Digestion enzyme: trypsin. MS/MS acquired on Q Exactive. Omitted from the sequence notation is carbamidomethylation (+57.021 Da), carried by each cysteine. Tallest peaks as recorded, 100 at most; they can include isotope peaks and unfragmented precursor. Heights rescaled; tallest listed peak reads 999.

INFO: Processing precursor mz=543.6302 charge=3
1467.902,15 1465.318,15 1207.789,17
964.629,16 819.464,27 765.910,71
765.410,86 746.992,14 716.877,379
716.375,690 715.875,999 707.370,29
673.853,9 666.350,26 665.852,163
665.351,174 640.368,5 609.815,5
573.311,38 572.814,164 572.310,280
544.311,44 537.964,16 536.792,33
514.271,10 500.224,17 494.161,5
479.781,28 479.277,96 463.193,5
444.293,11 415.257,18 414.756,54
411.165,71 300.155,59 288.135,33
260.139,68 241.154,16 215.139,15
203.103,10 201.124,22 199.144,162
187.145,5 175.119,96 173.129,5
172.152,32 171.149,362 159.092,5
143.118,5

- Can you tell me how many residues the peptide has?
  Its length is 14 residues.

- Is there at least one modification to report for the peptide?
  No, none to report.

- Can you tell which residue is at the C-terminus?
  Arginine (R).

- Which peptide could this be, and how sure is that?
  VVTWADEVRELGVR
Assignment confidence: confident

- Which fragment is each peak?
  159.092 (immonium W) | 171.149 (a2) | 172.152 (a2 iso1) | 173.129 (int. VT-CO) | 175.119 (y1) | 199.144 (b2) | 201.124 (int. VT) | 260.139 (int. TW-CO) | 288.135 (int. TW) | 300.155 (int. ELG) | 414.756 (y7²⁺) | 415.257 (y7²⁺ iso1) | 444.293 (y4) | 479.277 (y8²⁺) | 479.781 (y8²⁺ iso1) | 536.792 (y9²⁺) | 572.310 (y10²⁺) | 572.814 (y10²⁺ iso1) | 573.311 (y10²⁺ iso2) | 665.351 (y11²⁺) | 665.852 (y11²⁺ iso1) | 666.350 (y11²⁺ iso2) | 715.875 (y12²⁺) | 716.375 (y12²⁺ iso1) | 716.877 (y12²⁺ iso2) | 765.410 (y13²⁺) | 765.910 (y13²⁺ iso1)

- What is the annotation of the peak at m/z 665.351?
  The ion at m/z 665.351 is y11²⁺, corresponding to the last 11 residues (WADEVRELGVR), charge 2+.